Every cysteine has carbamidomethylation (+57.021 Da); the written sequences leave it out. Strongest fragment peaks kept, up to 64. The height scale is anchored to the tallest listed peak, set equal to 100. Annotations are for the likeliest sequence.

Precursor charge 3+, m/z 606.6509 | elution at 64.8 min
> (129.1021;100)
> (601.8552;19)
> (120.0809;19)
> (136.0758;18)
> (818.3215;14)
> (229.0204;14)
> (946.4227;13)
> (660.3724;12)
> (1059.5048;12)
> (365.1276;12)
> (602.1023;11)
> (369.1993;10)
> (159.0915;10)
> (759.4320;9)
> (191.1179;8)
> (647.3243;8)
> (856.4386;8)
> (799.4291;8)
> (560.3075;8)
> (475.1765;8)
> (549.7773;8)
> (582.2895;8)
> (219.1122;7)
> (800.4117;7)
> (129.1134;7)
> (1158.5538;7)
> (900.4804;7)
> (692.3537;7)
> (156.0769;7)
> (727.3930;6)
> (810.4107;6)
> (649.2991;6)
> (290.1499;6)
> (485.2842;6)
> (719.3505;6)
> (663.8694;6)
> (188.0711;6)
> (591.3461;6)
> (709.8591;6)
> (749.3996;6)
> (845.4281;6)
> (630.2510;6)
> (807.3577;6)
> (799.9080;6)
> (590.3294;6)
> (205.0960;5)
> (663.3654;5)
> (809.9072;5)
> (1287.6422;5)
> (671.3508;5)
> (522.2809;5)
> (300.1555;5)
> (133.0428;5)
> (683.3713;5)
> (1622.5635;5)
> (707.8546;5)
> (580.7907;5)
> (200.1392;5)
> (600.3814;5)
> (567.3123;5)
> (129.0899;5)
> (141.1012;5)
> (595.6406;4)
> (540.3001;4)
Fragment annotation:
205.10 y1+
365.13 y2+
630.25 y4+
818.32 y6+
946.42 y7+
1059.50 y8+
1158.55 y9+
809.91 y13++
845.43 y14++
200.14 b2+
660.37 b6+
759.43 b7+
475.18 y3-H2O+
692.35 y11-NH3++
290.15 internal-AFA
120.08 imm. F
133.04 imm. C(cam)
159.09 imm. W
810.41 y13++ iso1
Top hit: KAFALEVIKSTHQCW (high, 99%)
Calculated monoisotopic mass: 1816.9294 Da | Precursor error: +0.8 ppm | Backbone bonds with an ion: 9 of 14 | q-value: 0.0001 | Species: Homo sapiens | Neutral mass: 1816.931 Da | Order taken from the database: F3-E6, S10-T11, H12-Q13

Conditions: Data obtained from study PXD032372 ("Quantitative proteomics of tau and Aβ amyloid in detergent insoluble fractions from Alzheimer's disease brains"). The sample is from Homo sapiens. The sample: material: frontal cortex; clinical group: Alzheimer's disease. Protease for the digest: Lys-N. Acquired on Orbitrap Eclipse with HCD.